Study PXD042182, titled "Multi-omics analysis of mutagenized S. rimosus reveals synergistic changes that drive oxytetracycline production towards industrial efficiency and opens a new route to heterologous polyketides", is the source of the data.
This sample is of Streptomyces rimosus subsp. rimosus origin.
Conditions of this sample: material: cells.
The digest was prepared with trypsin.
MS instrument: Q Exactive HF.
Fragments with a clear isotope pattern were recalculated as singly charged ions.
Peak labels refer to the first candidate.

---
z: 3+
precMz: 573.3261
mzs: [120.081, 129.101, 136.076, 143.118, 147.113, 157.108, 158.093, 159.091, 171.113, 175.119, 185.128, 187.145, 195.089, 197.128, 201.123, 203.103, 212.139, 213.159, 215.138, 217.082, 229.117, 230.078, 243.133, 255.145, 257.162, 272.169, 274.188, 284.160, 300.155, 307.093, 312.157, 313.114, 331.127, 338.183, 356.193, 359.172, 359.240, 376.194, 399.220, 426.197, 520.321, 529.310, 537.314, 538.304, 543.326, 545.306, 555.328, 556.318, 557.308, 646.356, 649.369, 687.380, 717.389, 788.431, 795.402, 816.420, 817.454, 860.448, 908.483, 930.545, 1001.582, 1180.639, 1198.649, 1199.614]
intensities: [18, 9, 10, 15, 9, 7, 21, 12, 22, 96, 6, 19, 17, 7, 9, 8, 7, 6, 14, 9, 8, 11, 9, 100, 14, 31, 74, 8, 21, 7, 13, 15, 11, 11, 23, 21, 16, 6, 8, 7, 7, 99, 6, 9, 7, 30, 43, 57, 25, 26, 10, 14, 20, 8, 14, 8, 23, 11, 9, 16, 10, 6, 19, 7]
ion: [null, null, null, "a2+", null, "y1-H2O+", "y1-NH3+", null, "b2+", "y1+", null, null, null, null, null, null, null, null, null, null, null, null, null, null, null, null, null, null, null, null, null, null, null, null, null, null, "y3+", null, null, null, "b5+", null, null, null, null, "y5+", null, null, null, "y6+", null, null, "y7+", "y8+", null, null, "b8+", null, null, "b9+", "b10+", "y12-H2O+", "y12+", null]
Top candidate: VAVLHPEALAATGEALR (prob. 0.99)
Calculated monoisotopic mass: 1716.9523 Da | Bonds covered: 9 of 16 | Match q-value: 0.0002 | Source protein: 3-dehydroquinate synthase (aroB1, A0ABY3ZCV8) | Position in protein: 42-58 | Measured neutral mass: 1716.956 Da | Residues whose order the peaks leave open: V1-A2, V3-H5, P6-A8, G13-E14, A15-L16